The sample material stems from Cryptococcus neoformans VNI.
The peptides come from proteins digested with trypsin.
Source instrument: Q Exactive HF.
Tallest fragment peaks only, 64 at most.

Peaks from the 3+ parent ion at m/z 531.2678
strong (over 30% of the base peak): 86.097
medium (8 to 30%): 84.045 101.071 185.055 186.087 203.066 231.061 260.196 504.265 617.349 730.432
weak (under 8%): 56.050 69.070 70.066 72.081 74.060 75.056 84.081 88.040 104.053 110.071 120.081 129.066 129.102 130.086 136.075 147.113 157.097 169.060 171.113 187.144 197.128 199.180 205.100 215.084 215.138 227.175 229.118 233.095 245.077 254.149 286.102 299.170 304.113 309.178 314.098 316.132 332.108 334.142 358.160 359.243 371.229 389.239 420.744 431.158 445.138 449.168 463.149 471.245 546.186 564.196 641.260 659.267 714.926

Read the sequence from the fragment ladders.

Precursor: m/z 531.2678; charge: 3+; neutral mass: 1590.782 Da.

y series from the C-terminal end, starting value H2O + H+ (19.018):
y1 147.113: +128.095 = K
y2 260.196: +113.083 = L/I
y3 389.239: +129.043 = E
y4 504.265: +115.026 = D
y5 617.349: +113.084 = L/I
y6 730.432: +113.083 = L/I
From the final y ion to the full peptide (MH+): 861.36 = a stretch that the mass alone does not identify

b series, N-terminal residue first, counted from a proton (1.007):
b2 231.061: +230.054 = a mass that would fit D + D
b3 332.108: +101.047 = T
b4 463.149: +131.041 = M
b5 564.196: +101.047 = T

The complement of y 730.432 lies 298.17 from b 564.196: a stretch that the mass alone does not identify

That gives [230.054]TMT[298.17]LLDELK; these steps do not settle the rest. Read L as L or I.

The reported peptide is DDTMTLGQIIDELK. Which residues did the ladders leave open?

DD accounts for the 230.054 gap (calc. 230.054).
LGQ accounts for the 298.17 gap (calc. 298.164).
Calculated mass 1590.781 Da; observed 1590.782 Da.

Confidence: 99%
Peaks accounted for: 74.06 [y1 2+], 84.05 [imm E-H2O], 84.08 [imm K-NH3], 86.10 [imm L/I], 88.04 [a1], 101.07 [imm Q], 104.05 [imm M], 129.10 [y1-H2O], 130.09 [y1-NH3], 147.11 [y1], 171.11 [internal LG], 186.09 [internal GQ], 187.14 [internal TL-CO], 197.13 [internal TL-H2O], 199.18 [internal II-CO], 203.07 [a2], 205.10 [internal TM-CO], 215.08 [internal TM-H2O], 215.14 [internal TL], 227.18 [internal II], 229.12 [internal ID], 231.06 [b2], 233.10 [internal TM], 245.08 [internal DE], 260.20 [y2], 299.17 [internal LGQ], 304.11 [a3], 309.18 [y5 2+], 314.10 [b3-H2O], 316.13 [internal TMT-H2O], 332.11 [b3], 334.14 [internal TMT], 358.16 [internal IDE], 371.23 [y3-H2O], 389.24 [y3], 420.74 [y7-H2O 2+], 445.14 [b4-H2O], 449.17 [internal DTMT], 463.15 [b4], 471.25 [internal IIDE], 504.27 [y4], 546.19 [b5-H2O], 564.20 [b5], 617.35 [y5], 659.27 [b6-H2O], 730.43 [y6]